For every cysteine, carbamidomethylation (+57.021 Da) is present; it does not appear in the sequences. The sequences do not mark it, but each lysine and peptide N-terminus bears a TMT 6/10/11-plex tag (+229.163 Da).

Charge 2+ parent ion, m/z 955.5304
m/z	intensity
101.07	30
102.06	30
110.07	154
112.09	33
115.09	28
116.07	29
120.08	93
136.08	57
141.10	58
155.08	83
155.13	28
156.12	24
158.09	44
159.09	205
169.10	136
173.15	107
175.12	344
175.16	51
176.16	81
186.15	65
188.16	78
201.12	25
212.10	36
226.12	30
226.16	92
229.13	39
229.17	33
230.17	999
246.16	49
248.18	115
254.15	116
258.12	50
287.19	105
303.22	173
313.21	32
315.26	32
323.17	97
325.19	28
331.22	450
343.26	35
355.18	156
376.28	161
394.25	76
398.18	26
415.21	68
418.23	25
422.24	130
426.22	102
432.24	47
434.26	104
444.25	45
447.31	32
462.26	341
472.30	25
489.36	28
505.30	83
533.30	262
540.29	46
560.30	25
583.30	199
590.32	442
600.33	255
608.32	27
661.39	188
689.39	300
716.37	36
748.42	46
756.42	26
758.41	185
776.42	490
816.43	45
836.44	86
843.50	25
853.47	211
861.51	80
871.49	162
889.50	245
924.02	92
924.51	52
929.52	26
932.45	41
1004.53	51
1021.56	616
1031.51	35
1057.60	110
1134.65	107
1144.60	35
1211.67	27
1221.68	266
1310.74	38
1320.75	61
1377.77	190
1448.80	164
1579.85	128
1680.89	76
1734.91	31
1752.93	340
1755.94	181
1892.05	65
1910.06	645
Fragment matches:
175.12,y1
246.16,y2
432.24,y3
600.33,y5
756.42,y7
853.47,y8
924.51,y9
1021.56,y10
1134.65,y11
1221.68,y12
1320.75,y13
1377.77,y14
1448.80,y15
1579.85,y16
331.22,b1
462.26,b2
533.30,b3
590.32,b4
689.39,b5
776.42,b6
889.50,b7
1057.60,b9
1211.67,b11
1310.74,b12
158.09,y1-NH3
229.13,y2-NH3
415.21,y3-NH3
583.30,y5-NH3
836.44,y8-NH3
1004.53,y10-NH3
444.25,b2-H2O
758.41,b6-H2O
871.49,b7-H2O
303.22,a1
434.26,a2
505.30,a3
661.39,a5
748.42,a6
861.51,a7
1910.06,prec
141.10,internal PA-CO
155.08,internal PG
169.10,internal PA
201.12,internal SL
226.12,internal APG
254.15,internal PGV
258.12,internal AW
323.17,internal PAPG
325.19,internal APGV
355.18,internal PAW
422.24,internal PAPGV
426.22,internal PAWA
608.32,internal PGVPAW
112.09,immonium R-NH3
159.09,immonium W
230.17,tag ion
Suggested sequence: TMAGVSLPAPGVPAWAR, confident
PTMs: only the fixed ones; Chemical formula: C84[13C]4H141N22[15N]O22S; Theoretical neutral mass: 1909.0447 Da; Mass error: +0.8 ppm; Explained intensity: 78%; Cleavages seen: 15 of 16; Neutral mass: 1909.046 Da; Order not fixed by the main ion series: P13-A14

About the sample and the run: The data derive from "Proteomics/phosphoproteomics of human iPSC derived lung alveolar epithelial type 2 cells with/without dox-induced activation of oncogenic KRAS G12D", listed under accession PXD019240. Sample source (organism): Homo sapiens. Experimental condition: strain: iPSC line with NKX2-1 GFP and SFTPC tdTomato reporters; material: iPSC-derived alveolar epithelial type 2 cells; genotype: doxycycline-inducible KRAS G12D in AAVS1; extract: whole proteome; tmt mix: doxycycline vs vehicle. Protease: trypsin. Mass spectrometer: Q Exactive HF-X. Where isotope peaks gave a fragment's charge, it was converted to its singly charged m/z.